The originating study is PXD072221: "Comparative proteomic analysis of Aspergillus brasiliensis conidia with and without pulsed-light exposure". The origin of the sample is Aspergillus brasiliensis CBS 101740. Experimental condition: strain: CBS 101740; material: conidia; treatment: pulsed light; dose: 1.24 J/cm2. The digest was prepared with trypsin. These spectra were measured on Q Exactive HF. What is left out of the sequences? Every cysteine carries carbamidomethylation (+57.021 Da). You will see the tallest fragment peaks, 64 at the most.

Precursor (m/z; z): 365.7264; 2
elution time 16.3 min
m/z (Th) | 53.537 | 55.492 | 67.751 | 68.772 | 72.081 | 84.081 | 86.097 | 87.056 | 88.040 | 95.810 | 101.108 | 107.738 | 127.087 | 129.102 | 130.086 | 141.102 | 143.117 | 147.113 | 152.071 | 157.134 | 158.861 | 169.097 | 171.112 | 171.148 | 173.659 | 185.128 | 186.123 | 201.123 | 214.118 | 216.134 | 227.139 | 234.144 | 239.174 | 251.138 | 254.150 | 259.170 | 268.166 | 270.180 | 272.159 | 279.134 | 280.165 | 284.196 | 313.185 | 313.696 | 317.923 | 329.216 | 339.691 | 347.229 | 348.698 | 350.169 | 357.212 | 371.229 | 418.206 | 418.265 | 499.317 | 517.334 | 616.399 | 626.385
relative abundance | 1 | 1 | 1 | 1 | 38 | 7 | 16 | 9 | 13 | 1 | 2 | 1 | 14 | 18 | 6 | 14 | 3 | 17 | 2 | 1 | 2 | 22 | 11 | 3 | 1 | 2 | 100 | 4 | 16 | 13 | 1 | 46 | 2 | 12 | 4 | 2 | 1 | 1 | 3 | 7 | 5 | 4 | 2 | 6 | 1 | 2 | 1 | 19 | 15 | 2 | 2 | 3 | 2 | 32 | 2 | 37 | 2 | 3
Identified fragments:
ion	m/z
immonium V	72.081
immonium K-NH3	84.081
immonium L/I	86.097
a1	87.056
immonium K	101.108
y1-H2O	129.102
y1-NH3	130.086
int. VA-CO	143.117
y1	147.113
int. AL-CO	157.134
int. VA	171.112
int. AL	185.128
a2	186.123
y4-NH3^2	201.123
b2	214.118
y2-H2O	216.134
y2	234.144
int. ALS-H2O	254.150
y5^2	259.170
int. VVA	270.180
int. ALS	272.159
int. VAL	284.196
b3	313.185
y3-H2O	329.216
y3	347.229
precursor-NH3^2	357.212
int. VALS	371.229
y4	418.265
y5	517.334
y6	616.399
Suggested sequence: NVVALSK
ID confidence: near certain, 99%
PTMs: none
Calculated monoisotopic mass: 729.4385 Da
Bonds covered: 6 of 6
Protein match: Isochorismatase-like domain-containing protein (ASPBRDRAFT_66469, A0A1L9UFA3)
Taxon: Aspergillus brasiliensis
Stretches of unproven order: none